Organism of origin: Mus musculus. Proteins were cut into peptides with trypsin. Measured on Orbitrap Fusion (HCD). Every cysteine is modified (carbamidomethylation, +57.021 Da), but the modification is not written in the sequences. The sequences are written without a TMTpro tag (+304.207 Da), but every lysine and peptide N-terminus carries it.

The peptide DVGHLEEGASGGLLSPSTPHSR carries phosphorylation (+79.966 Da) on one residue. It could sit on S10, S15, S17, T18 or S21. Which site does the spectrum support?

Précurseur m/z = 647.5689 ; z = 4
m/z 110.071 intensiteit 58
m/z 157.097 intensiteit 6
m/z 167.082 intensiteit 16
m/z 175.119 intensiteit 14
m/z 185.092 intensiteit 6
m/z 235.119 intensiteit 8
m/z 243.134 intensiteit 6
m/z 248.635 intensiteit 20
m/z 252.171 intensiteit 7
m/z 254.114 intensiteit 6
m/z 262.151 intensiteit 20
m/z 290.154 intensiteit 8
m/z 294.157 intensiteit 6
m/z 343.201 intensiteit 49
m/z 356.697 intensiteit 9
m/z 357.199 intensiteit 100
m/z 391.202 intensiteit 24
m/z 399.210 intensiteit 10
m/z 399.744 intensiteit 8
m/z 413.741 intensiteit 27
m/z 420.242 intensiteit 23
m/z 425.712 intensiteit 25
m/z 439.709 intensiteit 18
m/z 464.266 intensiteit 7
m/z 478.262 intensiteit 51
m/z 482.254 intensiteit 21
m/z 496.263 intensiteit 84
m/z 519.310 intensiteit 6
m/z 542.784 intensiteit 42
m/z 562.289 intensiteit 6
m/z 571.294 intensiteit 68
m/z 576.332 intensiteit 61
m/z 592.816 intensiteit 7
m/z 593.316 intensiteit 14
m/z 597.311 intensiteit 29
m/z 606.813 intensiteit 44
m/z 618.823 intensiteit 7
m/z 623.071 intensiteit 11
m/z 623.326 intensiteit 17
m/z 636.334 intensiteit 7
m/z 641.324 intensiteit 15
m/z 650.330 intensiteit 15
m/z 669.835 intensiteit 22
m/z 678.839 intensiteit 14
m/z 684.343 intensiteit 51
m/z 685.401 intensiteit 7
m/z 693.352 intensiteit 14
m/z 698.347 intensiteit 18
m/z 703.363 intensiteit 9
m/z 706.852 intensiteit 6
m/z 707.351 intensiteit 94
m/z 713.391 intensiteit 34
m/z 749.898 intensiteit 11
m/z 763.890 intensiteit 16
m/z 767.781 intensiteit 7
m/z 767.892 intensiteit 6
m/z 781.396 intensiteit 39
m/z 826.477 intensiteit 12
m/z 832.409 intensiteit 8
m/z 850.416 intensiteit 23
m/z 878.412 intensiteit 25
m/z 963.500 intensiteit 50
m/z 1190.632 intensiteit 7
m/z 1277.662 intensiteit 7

The modification is assigned to S15: DVGHLEEGASGGLLS(+79.97)PSTPHSR. The fragment evidence, y7++ at 391.202, y6 at 684.343 and y7 at 781.396, agrees with S15 but not with S17. The ion evidence from y5 at 597.311, y6 at 684.343 and y7 at 781.396 matches a modified S15 and not a modification on T18. Judged by b10++ at 650.330, b12++ at 707.351 and b13++ at 763.890, the fit is to S15 and not to S10.

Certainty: confident
Peak identities:
imm. H: 110.071
internal VG: 157.097
internal PS-H2O: 167.082
y1: 175.119
internal PS: 185.092
internal PH: 235.119
internal LE: 243.134
y4++: 248.635
y2: 262.151
y5-H2O++: 290.154
internal VGH: 294.157
b4++: 357.199
y7++: 391.202
y3: 399.210
b5++: 413.741
b1: 420.242
y8-H3PO4++: 425.712
b6++: 478.262
y9-H3PO4++: 482.254
y4: 496.263
b2: 519.310
b7++: 542.784
b8-H2O++: 562.289
b8++: 571.294
b3: 576.332
y5: 597.311
b9++: 606.813
precursor-H3PO4++++: 623.071
precursor-H3PO4++++ iso1: 623.326
b10-H2O++: 641.324
b10++: 650.330
b11-H2O++: 669.835
b11++: 678.839
y6: 684.343
b12-H2O++: 698.347
y15-H3PO4++: 703.363
b12++: 707.351
b4: 713.391
b13++: 763.890
y16-H3PO4++: 767.892
y7: 781.396
b5: 826.477
y17-H3PO4++: 832.409
y8-H3PO4: 850.416
y9-H3PO4: 963.500
y12-H3PO4: 1190.632
y13-H3PO4: 1277.662